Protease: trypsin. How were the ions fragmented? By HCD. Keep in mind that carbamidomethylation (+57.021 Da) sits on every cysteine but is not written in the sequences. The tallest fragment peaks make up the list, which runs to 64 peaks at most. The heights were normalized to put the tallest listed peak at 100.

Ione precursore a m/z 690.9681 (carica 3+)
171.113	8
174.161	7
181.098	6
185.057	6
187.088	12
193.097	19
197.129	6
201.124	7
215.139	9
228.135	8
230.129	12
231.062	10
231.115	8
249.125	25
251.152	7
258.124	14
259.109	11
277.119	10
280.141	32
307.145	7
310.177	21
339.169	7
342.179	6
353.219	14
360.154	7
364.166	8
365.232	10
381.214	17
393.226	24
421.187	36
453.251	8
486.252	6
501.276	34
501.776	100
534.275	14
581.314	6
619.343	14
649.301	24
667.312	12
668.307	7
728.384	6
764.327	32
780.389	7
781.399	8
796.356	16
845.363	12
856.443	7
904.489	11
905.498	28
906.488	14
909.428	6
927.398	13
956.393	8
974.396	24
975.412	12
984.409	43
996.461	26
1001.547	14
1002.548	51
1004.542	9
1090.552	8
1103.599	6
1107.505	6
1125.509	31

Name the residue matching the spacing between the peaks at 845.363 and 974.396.
The observed gap, 129.033, agrees with the residue mass of glutamate (E), 129.043.

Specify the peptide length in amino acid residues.
Peptide length = 18 residues.

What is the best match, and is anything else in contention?
DDEEKLDEIGYDDIGGCK, 0.99

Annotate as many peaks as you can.
y9 (984.409), y4 (421.187), y7 (764.327), y6 (649.301), b8 (974.396), y5 (534.275), y8 (927.398), b7 (845.363), b2 (231.062), int. IGG (228.135), y3 (364.166), b8-H2O (956.393), y2 (307.145)

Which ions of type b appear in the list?
b2, b7 and b8.

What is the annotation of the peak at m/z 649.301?
Ion y6 is the peak at m/z 649.301: the last 6 residues (DIGGCK), charge 1+.

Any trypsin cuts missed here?
Cleavage did not occur after K5; the total is 1.

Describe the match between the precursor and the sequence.
Against the calculated m/z of 690.9651, the error is +4.3 ppm.